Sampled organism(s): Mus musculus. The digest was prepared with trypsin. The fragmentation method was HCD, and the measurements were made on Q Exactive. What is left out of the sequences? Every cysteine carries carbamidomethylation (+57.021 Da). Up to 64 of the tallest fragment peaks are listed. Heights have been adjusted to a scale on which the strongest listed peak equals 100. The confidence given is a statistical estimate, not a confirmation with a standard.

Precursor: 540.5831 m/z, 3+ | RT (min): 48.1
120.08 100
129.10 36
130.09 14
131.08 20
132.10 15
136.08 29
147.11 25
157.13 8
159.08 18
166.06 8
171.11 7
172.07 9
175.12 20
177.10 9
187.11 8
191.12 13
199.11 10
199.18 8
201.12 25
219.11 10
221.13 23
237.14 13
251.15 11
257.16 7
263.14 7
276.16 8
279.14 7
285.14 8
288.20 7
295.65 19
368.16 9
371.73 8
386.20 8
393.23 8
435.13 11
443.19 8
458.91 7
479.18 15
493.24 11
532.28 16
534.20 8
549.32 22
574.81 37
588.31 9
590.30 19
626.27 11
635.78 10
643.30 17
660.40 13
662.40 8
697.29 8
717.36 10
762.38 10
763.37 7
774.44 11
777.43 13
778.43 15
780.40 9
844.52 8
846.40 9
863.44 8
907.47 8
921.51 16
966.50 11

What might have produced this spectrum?
KQEEQMETEHFAL
Est. probability: 0.99

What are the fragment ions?
b2-H2O++ at 120.08, y1+ at 132.10, b2+ at 257.16, int TEH at 368.16, b3+ at 386.20, b7-H2O++ at 443.19, b5-NH3+ at 626.27, b10++ at 635.78, b5+ at 643.30, y6+ at 717.36, y7+ at 846.40
Probable co-eluting peptide: NGEDLGVAFR, charge 2, m/z 539.27; its peaks: b2+ at 172.07, y1+ at 175.12, y3+ at 393.23, y5+ at 549.32, y6+ at 662.40, y7+ at 777.43